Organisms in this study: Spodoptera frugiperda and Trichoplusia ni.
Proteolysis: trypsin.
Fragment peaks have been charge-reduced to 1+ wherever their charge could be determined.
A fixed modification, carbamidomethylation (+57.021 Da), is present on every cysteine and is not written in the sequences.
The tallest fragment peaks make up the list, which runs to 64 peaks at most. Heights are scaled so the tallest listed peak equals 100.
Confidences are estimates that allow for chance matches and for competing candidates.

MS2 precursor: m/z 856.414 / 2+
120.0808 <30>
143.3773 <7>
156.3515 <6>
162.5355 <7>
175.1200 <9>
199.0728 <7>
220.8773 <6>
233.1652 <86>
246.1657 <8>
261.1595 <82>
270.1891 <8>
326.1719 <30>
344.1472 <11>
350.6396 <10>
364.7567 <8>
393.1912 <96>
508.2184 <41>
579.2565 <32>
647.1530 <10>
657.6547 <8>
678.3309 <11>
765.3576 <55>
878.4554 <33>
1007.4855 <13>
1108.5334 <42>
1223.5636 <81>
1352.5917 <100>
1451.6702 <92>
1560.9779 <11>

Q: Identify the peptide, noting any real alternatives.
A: FIVEDTELSVAN[Deamidated]SMR [0.99]

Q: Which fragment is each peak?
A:
ion	m/z
y1+ +R	175.1200
y3+ +SM	393.1912
y4+ +N[Deamidated]	508.2184
y5+ +A	579.2565
y6+ +V	678.3309
y7+ +S	765.3576
y8+ +L	878.4554
y9+ +E	1007.4855
y10+ +T	1108.5334
y11+ +D	1223.5636
y12+ +E	1352.5917
y13+ +V	1451.6702
b2+ +FI	261.1595
a2+	233.1652
internal VED	344.1472
immonium F	120.0808

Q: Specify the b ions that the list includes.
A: b2.